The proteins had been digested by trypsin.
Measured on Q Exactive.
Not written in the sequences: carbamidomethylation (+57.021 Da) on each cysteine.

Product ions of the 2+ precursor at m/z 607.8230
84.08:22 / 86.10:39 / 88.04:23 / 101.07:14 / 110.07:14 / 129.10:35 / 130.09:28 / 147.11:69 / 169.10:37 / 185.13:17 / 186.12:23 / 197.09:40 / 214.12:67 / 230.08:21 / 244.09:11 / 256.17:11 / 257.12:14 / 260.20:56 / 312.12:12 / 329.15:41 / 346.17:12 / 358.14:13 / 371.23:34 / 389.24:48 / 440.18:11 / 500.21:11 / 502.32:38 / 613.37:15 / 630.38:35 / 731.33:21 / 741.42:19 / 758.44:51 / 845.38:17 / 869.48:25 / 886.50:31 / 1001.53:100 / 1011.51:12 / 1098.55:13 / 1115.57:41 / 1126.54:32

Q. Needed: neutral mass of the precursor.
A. 1213.631 Da, obtained as 2 × (m/z − 1.00728).

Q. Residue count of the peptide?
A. 10 residues long.

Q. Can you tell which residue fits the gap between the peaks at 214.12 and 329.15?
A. The residue matching the gap of 115.03 is aspartate (D), residue mass 115.03.

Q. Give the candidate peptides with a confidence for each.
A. VNDQQQIELK (99%)

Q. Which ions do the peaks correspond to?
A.
mz,ion
84.08,Imm-K-NH3
86.10,Imm-L/I
88.04,Imm-D
101.07,Imm-Q
129.10,y1-H2O+
130.09,y1-NH3+
147.11,y1+
186.12,a2+
197.09,b2-NH3+
214.12,b2+
230.08,ND internal
244.09,DQ internal
257.12,QQ internal
260.20,y2+
312.12,b3-NH3+
329.15,b3+
358.14,NDQ internal
371.23,y3-H2O+
389.24,y3+
440.18,b4-NH3+
500.21,DQQQ internal
502.32,y4+
630.38,y5+
741.42,y6-NH3+
758.44,y6+
869.48,y7-NH3+
886.50,y7+
1001.53,y8+
1098.55,y9-NH3+
1115.57,y9+

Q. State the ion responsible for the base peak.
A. m/z 1001.53 is assigned as y8+, that is, the last 8 residues (DQQQIELK), charge 1+.

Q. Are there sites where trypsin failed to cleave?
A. No missed sites.

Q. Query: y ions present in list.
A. y1, y2, y3, y4, y5, y6, y7, y8 and y9.